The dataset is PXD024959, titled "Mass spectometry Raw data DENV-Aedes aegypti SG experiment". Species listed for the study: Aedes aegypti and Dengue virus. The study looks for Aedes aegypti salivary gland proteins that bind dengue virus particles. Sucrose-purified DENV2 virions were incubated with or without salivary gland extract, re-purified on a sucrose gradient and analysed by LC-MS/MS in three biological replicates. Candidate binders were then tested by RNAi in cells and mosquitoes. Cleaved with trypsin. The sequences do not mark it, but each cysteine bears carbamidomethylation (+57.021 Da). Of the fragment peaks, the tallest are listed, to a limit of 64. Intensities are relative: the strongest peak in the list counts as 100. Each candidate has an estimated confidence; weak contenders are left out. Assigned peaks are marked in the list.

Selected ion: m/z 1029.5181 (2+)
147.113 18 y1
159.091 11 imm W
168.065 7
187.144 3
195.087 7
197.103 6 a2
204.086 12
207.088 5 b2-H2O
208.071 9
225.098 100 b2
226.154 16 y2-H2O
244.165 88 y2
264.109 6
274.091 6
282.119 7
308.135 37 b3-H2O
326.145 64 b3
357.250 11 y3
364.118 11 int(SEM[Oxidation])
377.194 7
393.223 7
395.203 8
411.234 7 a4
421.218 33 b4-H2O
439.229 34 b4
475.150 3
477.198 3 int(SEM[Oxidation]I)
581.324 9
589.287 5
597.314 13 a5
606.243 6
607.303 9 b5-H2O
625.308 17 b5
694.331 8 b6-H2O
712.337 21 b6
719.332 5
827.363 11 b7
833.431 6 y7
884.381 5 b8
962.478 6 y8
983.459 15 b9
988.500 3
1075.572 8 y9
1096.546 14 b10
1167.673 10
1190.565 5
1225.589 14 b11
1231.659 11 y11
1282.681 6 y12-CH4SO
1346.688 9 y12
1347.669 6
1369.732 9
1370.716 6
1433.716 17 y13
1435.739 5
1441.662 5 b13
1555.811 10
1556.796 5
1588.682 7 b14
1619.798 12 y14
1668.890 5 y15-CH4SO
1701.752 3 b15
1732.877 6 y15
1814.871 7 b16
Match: SHTLWSN[Deamidated]GVLESEM[Oxidation]IIPK
Match probability: 99%
Modifications: deamidation on N7 and oxidation on M14
Error: +3.7 ppm
Explained intensity: 80%
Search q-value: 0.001
Order not shown by the fragments: S1-H2, S12-E13